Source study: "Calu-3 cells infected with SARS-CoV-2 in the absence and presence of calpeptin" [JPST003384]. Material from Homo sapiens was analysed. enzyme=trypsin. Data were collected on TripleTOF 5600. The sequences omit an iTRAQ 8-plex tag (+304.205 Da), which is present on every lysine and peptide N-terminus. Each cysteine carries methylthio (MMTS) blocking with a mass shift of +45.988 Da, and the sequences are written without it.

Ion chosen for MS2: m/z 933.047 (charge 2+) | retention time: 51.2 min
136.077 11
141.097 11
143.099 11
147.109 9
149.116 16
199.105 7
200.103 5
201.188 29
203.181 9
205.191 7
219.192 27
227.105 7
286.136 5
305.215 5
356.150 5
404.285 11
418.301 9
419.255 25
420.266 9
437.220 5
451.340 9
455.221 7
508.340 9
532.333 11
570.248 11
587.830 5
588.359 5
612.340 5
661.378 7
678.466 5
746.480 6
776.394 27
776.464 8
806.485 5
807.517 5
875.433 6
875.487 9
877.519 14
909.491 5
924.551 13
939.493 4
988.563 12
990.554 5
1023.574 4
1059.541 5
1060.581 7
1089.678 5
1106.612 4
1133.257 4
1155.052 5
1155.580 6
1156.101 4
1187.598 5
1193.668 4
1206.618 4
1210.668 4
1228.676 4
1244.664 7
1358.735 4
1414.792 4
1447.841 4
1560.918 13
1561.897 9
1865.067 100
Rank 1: NIEDVIAQGIGK
Est. probability: 99%
Next best: none
Chemical formula: C68[13C]14H141N21[15N]2O25
Intensity explained: 21%
Bonds covered: 9 of 11
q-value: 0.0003
Organism: Homo sapiens
Order not shown by the fragments: A7-G9
Ion assignments:
mz,ion
419.255,b1+
508.340,y2+
532.333,b2+
661.378,b3+
776.394,b4+
875.487,b5+
924.551,parent-NH3++
988.563,b6+
1089.678,y8+
1244.664,b9+
1414.792,b11+